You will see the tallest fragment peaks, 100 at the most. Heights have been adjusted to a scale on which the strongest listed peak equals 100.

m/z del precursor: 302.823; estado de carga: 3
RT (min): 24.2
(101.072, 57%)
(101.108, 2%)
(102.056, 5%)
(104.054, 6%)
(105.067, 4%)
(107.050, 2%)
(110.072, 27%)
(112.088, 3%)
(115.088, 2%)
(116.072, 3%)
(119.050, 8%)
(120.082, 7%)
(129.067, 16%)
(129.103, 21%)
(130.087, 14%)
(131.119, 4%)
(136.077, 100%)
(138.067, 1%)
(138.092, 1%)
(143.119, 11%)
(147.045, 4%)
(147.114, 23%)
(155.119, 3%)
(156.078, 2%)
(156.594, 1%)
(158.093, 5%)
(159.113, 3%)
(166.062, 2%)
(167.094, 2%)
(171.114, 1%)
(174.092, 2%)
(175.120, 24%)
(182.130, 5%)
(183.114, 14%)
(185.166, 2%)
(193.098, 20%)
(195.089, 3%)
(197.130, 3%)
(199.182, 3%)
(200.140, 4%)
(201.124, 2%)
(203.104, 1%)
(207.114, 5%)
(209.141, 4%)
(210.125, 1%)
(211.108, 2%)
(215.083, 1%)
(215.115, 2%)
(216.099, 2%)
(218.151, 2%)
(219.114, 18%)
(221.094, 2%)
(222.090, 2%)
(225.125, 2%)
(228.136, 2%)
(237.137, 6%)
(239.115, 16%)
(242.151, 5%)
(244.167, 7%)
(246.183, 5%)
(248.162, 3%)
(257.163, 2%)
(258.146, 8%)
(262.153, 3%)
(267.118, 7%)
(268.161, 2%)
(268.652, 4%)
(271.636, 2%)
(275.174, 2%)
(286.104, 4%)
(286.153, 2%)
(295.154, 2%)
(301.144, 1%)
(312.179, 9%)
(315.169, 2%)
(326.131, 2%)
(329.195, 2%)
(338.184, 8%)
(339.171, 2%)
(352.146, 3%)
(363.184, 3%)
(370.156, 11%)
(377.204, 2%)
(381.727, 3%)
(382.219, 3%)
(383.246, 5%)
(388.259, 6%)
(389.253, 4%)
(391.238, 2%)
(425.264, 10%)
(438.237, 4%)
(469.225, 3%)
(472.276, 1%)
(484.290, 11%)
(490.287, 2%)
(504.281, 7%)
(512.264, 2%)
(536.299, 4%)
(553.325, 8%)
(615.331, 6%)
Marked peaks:
- y1 +K, 147.114
- y2 +V, 246.183
- y3 +H, 383.246
- y4 +T, 484.290
- y5 +M, 615.331
- b2 +GA, 129.067
- y1-18, 129.103
- y1-17, 130.087
- a2, 101.072
- internal THV, 338.184
- internal MTH-18, 352.146
- internal MTH, 370.156
- internal MTHV, 469.225
- immonium K, 101.108
- immonium M, 104.054
- immonium H, 110.072
- immonium Y, 136.077
Match: GAYMTHVK
Est. probability: 0.99
Formula: C40H63N11O11S; Calculated mass: 905.4429 Da; Matched intensity: 47%; Bond coverage: 6 of 7; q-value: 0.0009; Protein's organism: Candida albicans; Residues the ladder does not order: G1-A2

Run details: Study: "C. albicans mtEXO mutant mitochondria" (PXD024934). Organism(s): Candida albicans. Recorded for this sample: material: isolated mitochondria; extract: FASP trypsin digest. Proteins were cut into peptides with trypsin. MS2 spectra: HCD, acquired on LTQ Orbitrap Elite.